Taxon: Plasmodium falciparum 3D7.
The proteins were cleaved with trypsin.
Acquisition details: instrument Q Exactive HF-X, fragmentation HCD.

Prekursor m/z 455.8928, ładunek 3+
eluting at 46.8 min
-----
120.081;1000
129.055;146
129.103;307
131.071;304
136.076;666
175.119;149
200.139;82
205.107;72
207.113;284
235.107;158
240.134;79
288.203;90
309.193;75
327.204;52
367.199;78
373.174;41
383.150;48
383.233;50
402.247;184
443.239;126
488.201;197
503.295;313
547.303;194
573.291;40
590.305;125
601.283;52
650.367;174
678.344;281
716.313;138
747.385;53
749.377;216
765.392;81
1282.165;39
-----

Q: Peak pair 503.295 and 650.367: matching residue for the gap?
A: Spacing 147.072 -> phenylalanine (F), residue mass 147.068.

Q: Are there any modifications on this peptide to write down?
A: Negative.

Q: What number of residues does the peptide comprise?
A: Number of residues: 11.

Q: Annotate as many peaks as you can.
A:
- 175.119: y1
- 288.203: y2
- 402.247: y3
- 503.295: y4
- 650.367: y5
- 765.392: y6
- 373.174: b3
- 488.201: b4
- 601.283: b5
- 716.313: b6
- 747.385: y6-H2O
- 240.134: b2-H2O
- 573.291: a5
- 120.081: imm(F)

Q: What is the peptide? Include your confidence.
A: {"KEDDIDFTNLR": 0.99}